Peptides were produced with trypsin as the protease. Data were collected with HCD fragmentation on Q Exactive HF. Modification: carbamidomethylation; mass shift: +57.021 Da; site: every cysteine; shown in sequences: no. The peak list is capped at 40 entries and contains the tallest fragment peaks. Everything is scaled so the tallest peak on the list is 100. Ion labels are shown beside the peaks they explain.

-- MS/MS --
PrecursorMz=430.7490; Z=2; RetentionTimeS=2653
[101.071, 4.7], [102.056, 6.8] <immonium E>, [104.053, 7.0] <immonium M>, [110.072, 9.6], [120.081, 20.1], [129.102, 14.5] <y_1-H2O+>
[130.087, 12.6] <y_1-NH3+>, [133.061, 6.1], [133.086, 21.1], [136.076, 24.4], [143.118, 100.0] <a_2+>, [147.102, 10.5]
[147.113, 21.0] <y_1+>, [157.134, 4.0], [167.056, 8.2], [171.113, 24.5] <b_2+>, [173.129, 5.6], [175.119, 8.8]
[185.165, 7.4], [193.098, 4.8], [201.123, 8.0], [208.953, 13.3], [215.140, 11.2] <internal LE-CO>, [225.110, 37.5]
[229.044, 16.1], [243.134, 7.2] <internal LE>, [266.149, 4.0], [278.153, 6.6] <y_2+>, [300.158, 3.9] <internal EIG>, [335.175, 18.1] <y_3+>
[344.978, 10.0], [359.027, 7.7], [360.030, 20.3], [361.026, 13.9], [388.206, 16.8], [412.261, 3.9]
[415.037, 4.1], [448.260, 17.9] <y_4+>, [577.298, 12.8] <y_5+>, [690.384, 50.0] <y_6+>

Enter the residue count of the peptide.
The peptide is 8 residues long.

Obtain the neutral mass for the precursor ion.
A neutral mass of 859.483 Da follows from (m/z − 1.00728) × 2.

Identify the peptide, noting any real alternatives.
AVLEIGMK
Confidence in the match: firm

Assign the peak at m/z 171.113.
m/z 171.113 is due to b_2+, that is, the first 2 residues (AV), charge 1+.

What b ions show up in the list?
b2.

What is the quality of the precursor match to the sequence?
The mass error is -0.3 ppm, as the calculated m/z is 430.7491.